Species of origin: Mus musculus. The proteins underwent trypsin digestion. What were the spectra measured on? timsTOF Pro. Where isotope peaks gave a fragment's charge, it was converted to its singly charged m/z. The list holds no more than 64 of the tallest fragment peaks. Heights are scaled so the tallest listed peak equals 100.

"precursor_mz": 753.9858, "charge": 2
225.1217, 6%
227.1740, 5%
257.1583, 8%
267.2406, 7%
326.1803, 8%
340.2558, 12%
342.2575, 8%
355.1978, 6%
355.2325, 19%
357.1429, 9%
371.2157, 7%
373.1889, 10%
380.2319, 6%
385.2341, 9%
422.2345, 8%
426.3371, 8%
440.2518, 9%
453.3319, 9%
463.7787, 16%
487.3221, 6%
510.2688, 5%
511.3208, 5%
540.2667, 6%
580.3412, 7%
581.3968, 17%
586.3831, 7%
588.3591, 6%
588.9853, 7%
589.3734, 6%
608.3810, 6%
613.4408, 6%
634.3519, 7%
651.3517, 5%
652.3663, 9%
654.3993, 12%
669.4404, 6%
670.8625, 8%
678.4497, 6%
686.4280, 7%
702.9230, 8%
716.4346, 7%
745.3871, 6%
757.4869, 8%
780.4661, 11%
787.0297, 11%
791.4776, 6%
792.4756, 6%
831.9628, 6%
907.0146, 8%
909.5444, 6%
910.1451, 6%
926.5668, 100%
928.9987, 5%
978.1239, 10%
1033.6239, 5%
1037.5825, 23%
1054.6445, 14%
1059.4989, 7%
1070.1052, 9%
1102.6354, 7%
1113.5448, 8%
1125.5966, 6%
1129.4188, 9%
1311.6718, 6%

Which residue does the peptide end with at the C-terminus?
Lysine [K].

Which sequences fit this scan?
LLLLQPLQTVIQK
Match confidence: 99%

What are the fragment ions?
[(926.5668, "y_8"), (1037.5825, "y_9-NH3"), (355.2325, "internal LLQ"), (581.3968, "b_5"), (463.7787, "y_8^2"), (1054.6445, "y_9"), (340.2558, "b_3"), (453.3319, "b_4"), (257.1583, "y_2-H2O"), (716.4346, "y_6"), (909.5444, "y_8-NH3"), (487.3221, "y_4"), (678.4497, "b_6"), (588.3591, "y_5"), (227.1740, "b_2")]

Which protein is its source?
Glomulin (Glmn, Q8BZM1), residues 122 to 134.

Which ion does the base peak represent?
It is y_8 at m/z 926.5668: the last 8 residues (PLQTVIQK), charge 1+.

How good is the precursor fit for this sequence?
From the calculated m/z, 753.9845, an error of +1.7 ppm follows.

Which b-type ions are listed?
b2, b3, b4, b5 and b6.